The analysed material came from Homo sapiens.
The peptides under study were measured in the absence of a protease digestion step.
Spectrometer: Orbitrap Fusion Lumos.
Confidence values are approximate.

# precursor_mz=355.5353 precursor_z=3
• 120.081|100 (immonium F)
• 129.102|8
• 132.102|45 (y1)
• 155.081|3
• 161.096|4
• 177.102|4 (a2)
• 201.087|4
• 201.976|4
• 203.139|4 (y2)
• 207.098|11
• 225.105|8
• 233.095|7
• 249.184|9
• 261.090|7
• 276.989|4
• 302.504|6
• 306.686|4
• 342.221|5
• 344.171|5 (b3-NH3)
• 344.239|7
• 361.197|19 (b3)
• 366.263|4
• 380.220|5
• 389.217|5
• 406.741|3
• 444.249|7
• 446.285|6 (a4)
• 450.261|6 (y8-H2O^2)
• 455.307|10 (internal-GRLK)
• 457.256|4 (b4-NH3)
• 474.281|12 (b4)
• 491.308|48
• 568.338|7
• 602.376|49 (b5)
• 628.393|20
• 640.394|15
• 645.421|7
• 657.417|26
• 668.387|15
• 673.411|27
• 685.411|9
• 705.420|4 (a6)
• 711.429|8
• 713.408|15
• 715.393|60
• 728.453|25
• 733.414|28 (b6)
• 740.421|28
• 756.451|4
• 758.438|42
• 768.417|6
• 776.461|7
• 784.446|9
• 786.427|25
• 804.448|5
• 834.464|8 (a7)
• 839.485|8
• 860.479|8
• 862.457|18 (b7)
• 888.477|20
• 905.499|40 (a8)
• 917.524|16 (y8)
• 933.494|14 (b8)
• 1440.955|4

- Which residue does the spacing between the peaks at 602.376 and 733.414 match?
  The gap equals 131.038 and corresponds to methionine (M), which has a residue mass of 131.040.

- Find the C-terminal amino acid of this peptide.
  Leucine or isoleucine [L/I].

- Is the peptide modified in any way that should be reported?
  Modifications to report: none.

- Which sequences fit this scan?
  #1 FGRLKMEAL: 99%

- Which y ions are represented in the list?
  y1, y2 and y8.